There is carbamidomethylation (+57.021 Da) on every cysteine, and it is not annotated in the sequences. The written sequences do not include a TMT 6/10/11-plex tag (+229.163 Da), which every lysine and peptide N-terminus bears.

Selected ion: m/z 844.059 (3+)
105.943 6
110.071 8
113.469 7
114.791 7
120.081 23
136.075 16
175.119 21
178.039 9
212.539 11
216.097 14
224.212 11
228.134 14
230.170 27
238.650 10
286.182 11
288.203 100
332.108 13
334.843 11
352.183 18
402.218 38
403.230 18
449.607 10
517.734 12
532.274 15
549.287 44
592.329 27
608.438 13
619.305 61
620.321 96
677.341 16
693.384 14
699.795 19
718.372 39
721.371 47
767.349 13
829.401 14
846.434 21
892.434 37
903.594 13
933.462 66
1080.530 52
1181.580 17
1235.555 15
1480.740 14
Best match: GDFATGNNNDNTFSQVSEDLR [0.99]
Modifications: only the fixed ones | Molecular formula: C102[13C]4H161N30[15N]O41 | Share of listed intensity explained: 77% | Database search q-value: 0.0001 | Source protein: Fibrinogen alpha chain (FGA, A0ABI7Z0H7) | Order taken from the database: G1-D2, G6-N7, N8-D10
Peaks accounted for: y1 (175.119); y2 (288.203); y3 (403.230); y4 (532.274); y5 (619.305); y6 (718.372); y7 (846.434); y8 (933.462); y9 (1080.530); y10 (1181.580); b2 (402.218); b3 (549.287); b4 (620.321); b5 (721.371); b7 (892.434); b10 (1235.555); y7-NH3 (829.401); a4 (592.329); internal-NT (216.097); internal-QV (228.134); internal-SED (332.108); F immonium (120.081); whole tag (230.170)

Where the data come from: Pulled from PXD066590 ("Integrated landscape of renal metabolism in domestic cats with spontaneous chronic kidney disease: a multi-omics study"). The sample was obtained from Felis catus. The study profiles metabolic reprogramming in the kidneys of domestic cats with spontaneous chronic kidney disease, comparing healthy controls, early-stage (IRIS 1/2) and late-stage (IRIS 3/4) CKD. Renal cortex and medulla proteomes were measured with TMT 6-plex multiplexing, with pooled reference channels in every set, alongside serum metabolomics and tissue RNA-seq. Recorded for this sample: material: kidney medulla. The proteins were cleaved with trypsin. Recorded on Orbitrap Fusion Lumos.